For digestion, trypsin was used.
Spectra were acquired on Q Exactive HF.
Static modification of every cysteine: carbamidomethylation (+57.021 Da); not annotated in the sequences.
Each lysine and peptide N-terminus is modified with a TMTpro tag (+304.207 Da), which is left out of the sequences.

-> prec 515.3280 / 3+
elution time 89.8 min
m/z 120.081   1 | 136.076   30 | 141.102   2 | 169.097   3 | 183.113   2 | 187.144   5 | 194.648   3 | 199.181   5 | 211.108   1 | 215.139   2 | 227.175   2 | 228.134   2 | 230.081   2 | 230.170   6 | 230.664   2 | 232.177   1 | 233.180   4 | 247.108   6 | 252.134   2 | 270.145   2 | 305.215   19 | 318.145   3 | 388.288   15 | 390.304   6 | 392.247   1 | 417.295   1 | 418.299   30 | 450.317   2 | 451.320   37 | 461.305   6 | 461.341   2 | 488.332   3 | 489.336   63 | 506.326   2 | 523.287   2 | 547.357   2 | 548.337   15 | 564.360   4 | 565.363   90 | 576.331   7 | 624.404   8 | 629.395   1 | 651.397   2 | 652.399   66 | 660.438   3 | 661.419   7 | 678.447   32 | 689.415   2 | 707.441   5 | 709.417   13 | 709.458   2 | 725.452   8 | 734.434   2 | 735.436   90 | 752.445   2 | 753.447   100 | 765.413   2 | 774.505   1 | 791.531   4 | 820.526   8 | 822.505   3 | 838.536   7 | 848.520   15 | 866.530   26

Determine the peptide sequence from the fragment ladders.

Precursor m/z 515.3280, charge 3+, neutral mass 1542.962 Da.

Reading the y ions from the C-terminus, with water plus a proton (19.018) as the start:
y1 451.320: +432.302 = K(+304.21)
y2 565.363: +114.043 = N
y3 678.447: +113.084 = L/I
y4 791.531: +113.084 = L/I
What is left from the last y ion to MH+: 752.44 = an unassigned stretch

Starting from a proton (1.007), the b series reads from the N-terminus:
b1 418.299: +417.292 = L/I with the terminal +304.21
b2 489.336: +71.037 = A
b3 652.399: +163.063 = Y
b4 753.447: +101.048 = T
b5 866.530: +113.083 = L/I
Delta mass, final b ion to full peptide (MH+ minus water): 659.43 = an unassigned stretch

matched_peptide = LAYTLLNK; calculated_mass = 1542.963 Da. The mass differences alone cannot distinguish L from I.

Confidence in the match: 0.99
Fragment ions:
| m/z | ion |
|---|---|
| 136.076 | imm(Y) |
| 187.144 | int TL-CO |
| 199.181 | int LL-CO |
| 215.139 | int TL |
| 227.175 | int LL |
| 228.134 | int LN |
| 305.215 | whole tag |
| 390.304 | a1 |
| 418.299 | b1 |
| 451.320 | y1 |
| 461.341 | a2 |
| 489.336 | b2 |
| 548.337 | y2-NH3 |
| 565.363 | y2 |
| 624.404 | a3 |
| 652.399 | b3 |
| 660.438 | y3-H2O |
| 661.419 | y3-NH3 |
| 678.447 | y3 |
| 725.452 | a4 |
| 735.436 | b4-H2O |
| 753.447 | b4 |
| 774.505 | y4-NH3 |
| 791.531 | y4 |
| 838.536 | a5 |
| 848.520 | b5-H2O |
| 866.530 | b5 |